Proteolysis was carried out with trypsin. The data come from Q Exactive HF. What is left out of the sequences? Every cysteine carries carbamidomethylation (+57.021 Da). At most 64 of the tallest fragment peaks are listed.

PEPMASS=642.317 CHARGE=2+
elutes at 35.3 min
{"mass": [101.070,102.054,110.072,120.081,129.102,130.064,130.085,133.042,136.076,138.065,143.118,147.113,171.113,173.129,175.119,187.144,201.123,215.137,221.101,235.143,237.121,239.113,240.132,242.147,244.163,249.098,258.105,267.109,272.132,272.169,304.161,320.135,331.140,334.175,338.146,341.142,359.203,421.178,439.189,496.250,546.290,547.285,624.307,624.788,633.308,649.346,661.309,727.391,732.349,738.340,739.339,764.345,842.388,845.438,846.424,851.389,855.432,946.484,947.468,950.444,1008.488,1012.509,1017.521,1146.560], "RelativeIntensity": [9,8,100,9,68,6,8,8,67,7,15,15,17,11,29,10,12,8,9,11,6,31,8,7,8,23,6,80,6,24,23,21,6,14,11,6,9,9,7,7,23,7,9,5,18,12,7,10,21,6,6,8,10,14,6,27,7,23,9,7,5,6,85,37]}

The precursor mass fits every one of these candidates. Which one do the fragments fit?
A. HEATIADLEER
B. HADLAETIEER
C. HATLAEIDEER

Best fit: A

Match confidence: almost certain, 99%
Peaks accounted for: 175.12 = y1, 304.16 = y2, 546.29 = y4, 661.31 = y5, 732.35 = y6, 845.44 = y7, 946.48 = y8, 1017.52 = y9, 1146.56 = y10, 267.11 = b2, 338.15 = b3, 439.19 = b4, 738.34 = b7, 249.10 = b2-H2O, 320.14 = b3-H2O, 421.18 = b4-H2O, 239.11 = a2, 633.31 = precursor-H2O^2, 187.14 = TI-CO internal, 215.14 = TI internal, 102.05 = imm E, 110.07 = imm H